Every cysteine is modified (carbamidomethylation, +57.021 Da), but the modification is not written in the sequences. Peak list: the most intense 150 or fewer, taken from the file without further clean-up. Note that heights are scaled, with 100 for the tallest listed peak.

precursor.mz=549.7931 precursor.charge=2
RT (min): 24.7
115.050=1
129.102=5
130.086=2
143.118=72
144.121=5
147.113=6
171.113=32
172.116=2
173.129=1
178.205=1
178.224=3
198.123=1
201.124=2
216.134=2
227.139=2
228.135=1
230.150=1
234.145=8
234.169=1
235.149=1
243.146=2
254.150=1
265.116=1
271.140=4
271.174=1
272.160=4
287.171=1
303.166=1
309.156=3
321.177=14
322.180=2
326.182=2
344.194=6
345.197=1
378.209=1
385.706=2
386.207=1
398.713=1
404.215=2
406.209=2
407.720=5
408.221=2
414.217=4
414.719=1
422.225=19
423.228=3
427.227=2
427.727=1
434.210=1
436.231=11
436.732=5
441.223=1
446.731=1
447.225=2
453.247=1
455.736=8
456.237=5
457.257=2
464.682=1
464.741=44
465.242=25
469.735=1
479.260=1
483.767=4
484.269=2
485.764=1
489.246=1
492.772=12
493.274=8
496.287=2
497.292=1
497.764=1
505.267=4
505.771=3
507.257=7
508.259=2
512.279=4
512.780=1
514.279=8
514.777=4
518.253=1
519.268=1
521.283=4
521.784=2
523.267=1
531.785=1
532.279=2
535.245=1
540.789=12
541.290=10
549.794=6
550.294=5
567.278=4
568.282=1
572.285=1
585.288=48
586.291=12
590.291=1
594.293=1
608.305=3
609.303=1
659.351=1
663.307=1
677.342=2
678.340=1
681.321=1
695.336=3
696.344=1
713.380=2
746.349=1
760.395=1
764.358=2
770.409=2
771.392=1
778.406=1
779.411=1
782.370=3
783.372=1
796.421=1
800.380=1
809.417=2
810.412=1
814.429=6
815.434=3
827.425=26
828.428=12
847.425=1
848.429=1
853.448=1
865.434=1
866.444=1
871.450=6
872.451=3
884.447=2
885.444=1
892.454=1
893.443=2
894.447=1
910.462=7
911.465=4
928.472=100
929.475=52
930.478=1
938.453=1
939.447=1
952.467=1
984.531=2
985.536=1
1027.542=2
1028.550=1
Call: AVTK(+114.04)YTSSK (0.99)
Modified residues: a diglycine remnant of ubiquitin on K4; Molecular formula: C47H79N13O17; Share of listed intensity explained: 80%; Backbone bonds with an ion: 8 of 8; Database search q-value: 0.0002; Stretches of unproven order: none
Annotation: 147.11 (y1), 234.15 (y2), 321.18 (y3), 422.23 (y4), 585.29 (y5), 827.43 (y6), 414.22 (y6++), 928.47 (y7), 464.74 (y7++), 1027.54 (y8), 514.28 (y8++), 171.11 (b2), 272.16 (b3), 778.41 (b6), 865.43 (b7), 952.47 (b8), 129.10 (y1-H2O), 130.09 (y1-NH3), 216.13 (y2-H2O), 303.17 (y3-H2O), 404.22 (y4-H2O), 567.28 (y5-H2O), 809.42 (y6-H2O), 910.46 (y7-H2O), 455.74 (y7-H2O++), 505.27 (y8-H2O++), 254.15 (b3-H2O), 496.29 (b4-H2O), 659.35 (b5-H2O), 760.40 (b6-H2O), 847.43 (b7-H2O), 143.12 (a2), 540.79 (parent-H2O++), 549.79 (parent++), 173.13 (VT-CO internal), 201.12 (VT internal), 265.12 (YT internal), 326.18 (TK(+114.04)-H2O internal), 344.19 (TK(+114.04) internal), 406.21 (K(+114.04)Y internal), 489.25 (TK(+114.04)Y-H2O internal), 507.26 (TK(+114.04)Y internal), 608.31 (TK(+114.04)YT internal), 144.12 (a2 isotope), 172.12 (b2 isotope), 235.15 (y2 isotope), 322.18 (y3 isotope), 345.20 (TK(+114.04) internal isotope), 414.72 (y6++ isotope), 423.23 (y4 isotope), 456.24 (y7-H2O++ isotope), 465.24 (y7++ isotope), 497.29 (b4-H2O isotope), 505.77 (y8-H2O++ isotope), 508.26 (TK(+114.04)Y internal isotope), 514.78 (y8++ isotope), 541.29 (parent-H2O++ isotope), 550.29 (parent++ isotope), 568.28 (y5-H2O isotope), 586.29 (y5 isotope), 609.30 (TK(+114.04)YT internal isotope), 779.41 (b6 isotope), 828.43 (y6 isotope), 848.43 (b7-H2O isotope), 866.44 (b7 isotope), 911.47 (y7-H2O isotope), 929.48 (y7 isotope), 930.48 (y7 2nd isotope), 1028.55 (y8 isotope)

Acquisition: Taxonomy: Homo sapiens. Recorded for this sample: strain: HEK293T; material: cells; genotype: mysterin RZ finger mutant (H4509A) overexpression; extract: K-ε-GG ubiquitin remnant peptide enrichment. The peptides come from proteins digested with trypsin. MS/MS on Orbitrap Fusion Lumos, fragmentation by HCD.